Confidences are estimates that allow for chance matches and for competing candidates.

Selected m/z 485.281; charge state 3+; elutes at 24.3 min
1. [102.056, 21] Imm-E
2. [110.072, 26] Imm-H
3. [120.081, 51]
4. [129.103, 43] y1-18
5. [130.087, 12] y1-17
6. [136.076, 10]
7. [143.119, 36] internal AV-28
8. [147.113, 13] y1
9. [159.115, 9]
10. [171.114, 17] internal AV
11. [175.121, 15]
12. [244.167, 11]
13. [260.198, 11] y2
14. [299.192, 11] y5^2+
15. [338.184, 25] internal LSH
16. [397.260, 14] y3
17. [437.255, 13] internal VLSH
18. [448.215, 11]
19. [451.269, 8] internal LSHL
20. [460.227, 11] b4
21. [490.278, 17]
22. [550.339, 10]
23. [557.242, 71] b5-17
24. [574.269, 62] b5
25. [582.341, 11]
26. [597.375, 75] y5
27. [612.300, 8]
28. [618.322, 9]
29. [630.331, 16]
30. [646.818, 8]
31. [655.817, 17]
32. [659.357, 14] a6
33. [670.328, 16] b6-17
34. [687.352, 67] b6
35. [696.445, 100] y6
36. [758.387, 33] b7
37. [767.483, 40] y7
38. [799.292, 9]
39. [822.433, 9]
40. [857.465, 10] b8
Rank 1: KEMANIAVLSHLK, firm, 99%
Formula: C64H112N18O18S
Calculated mass: 1452.8123 Da
Intensity explained: 77%
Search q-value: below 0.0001
Measured neutral mass: 1452.821 Da

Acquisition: Cleavage enzyme: trypsin. Acquisition: HCD on Orbitrap Exploris 480.